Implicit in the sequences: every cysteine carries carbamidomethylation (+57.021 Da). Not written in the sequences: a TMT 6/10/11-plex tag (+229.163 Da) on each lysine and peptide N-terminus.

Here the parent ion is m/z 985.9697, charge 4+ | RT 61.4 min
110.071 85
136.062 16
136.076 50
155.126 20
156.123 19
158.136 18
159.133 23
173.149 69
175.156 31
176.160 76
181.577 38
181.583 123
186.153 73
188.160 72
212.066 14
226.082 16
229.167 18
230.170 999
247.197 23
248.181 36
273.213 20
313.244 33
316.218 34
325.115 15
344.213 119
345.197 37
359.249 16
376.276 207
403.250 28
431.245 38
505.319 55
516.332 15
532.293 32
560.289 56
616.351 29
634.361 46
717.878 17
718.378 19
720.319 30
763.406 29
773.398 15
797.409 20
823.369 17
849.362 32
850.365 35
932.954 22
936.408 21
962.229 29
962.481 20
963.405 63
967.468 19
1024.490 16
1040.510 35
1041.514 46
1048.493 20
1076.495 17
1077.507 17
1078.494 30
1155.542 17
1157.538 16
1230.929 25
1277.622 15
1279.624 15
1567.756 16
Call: NSECENIKGEENS[+79.9663]VGKENDNYEEEK
Est. probability: 98%
PTMs: phosphorylation on S13 | Monoisotopic mass: 3939.8493 Da | Mass error: +0.1 ppm | Intensity explained: 63% | Bond coverage: 13 of 24 | Organism: Plasmodium falciparum | Order not shown by the fragments: K8-N18, N20-Y21
Peak labels: 376.276 = y1 | 505.319 = y2 | 634.361 = y3 | 763.406 = y4 | 1040.510 = y6 | 1155.542 = y7 | 344.213 = b1 | 431.245 = b2 | 560.289 = b3 | 720.319 = b4 | 849.362 = b5 | 963.405 = b6 | 1076.495 = b7 | 359.249 = y1-NH3 | 616.351 = y3-H2O | 316.218 = a1 | 403.250 = a2 | 532.293 = a3 | 1048.493 = a7 | 136.076 = immonium Y | 230.170 = tag ion | 850.365 = b5 iso1 | 1041.514 = y6 iso1 | 1077.507 = b7 iso1

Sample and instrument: Sample source (organism): Plasmodium falciparum 3D7. Sample conditions: strain: 3D7 DiCre PP7-HA:loxP; material: schizonts (saponin-lysed parasite pellet); medium: RPMI 1640 with Albumax II in human erythrocytes; extract: SMOAC phosphopeptide enrichment, basic reversed-phase fractionation; tmt channels: vehicle (DMSO) vs rapamycin-induced PP7 disruption, 5 each; fraction: fraction 4. The proteins underwent trypsin digestion. The instrument in this experiment was Orbitrap Eclipse; ions were fragmented by HCD.